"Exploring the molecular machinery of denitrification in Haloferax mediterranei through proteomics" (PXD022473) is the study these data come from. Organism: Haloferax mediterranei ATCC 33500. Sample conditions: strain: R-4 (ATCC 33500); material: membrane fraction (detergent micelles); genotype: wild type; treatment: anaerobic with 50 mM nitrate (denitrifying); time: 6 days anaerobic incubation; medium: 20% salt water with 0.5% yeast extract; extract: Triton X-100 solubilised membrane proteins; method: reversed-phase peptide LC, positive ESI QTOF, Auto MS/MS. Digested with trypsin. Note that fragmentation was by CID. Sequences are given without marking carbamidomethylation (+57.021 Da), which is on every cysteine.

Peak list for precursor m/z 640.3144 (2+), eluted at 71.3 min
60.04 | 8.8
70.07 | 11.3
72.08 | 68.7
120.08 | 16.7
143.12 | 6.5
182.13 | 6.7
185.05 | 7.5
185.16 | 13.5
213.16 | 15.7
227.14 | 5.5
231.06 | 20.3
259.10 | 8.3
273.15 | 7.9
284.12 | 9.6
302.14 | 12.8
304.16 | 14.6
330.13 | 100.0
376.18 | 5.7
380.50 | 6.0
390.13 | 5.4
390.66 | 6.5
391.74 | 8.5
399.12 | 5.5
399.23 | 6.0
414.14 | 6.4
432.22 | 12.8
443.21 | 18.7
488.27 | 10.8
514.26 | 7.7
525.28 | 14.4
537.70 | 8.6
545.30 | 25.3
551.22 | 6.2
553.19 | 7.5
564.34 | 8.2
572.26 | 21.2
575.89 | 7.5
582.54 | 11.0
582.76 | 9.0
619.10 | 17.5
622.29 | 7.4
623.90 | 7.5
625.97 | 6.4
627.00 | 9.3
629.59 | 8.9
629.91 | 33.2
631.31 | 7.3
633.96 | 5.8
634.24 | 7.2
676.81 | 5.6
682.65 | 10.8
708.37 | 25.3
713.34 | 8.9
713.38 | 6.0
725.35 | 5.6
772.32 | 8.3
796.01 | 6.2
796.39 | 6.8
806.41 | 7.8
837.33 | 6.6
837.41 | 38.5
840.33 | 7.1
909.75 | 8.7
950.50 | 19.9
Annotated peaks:
b(3)	330.13
imm(V)	72.08
y(6)	837.41
y(4)	545.30
y(5)	708.37
b(5)	572.26
b(2)	231.06
b(4)	443.21
internal VL	213.16
y(2)	304.16
y(8)++	525.28
internal VL-CO	185.16
y(3)	432.22
a(3)	302.14
Peptide call: DDVLEYLQER, secure
Molecular formula: C55H86N14O21
Calculated monoisotopic mass: 1278.6092 Da
Species: Haloferax mediterranei
Order taken from the database: E9-R10